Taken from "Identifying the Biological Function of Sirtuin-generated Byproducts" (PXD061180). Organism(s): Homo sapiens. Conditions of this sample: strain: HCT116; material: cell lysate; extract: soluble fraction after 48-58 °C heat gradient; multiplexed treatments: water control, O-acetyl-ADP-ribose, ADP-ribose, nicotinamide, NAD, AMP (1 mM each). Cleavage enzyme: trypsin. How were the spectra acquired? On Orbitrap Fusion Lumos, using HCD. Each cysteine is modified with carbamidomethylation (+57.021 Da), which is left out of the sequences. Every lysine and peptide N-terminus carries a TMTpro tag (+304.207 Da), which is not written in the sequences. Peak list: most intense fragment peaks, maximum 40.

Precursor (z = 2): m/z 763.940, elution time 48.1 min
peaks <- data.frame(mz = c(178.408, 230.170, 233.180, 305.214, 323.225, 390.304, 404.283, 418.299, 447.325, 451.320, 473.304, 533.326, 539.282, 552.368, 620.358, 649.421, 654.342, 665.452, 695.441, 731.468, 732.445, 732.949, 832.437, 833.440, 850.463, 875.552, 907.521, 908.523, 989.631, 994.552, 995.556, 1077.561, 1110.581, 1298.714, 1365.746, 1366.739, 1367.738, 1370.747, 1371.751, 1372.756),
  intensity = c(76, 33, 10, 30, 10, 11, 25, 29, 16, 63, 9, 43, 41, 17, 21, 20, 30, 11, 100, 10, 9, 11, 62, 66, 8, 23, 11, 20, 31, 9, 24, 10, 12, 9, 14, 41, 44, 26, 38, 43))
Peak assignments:
- intact tag, 305.21
- a1+, 390.30
- b1+, 418.30
- y1+, 451.32
- b2+, 533.33
- b3+, 620.36
- y3+, 695.44
- b5+, 832.44
- b5+ 13C, 833.44
- y5+, 907.52
- y6+, 994.55
Top candidate: LDSPDPFK, 0.98
Modified residues: only the fixed ones; Theoretical neutral mass: 1525.8637 Da; Matched intensity: 40%; Bonds covered: 5 of 7; Source protein: Epidermal growth factor receptor substrate 15 (EPS15, P42566); Position in protein: 794-801; Organism: Homo sapiens; Order not fixed by the main ion series: P4-D5, P6-F7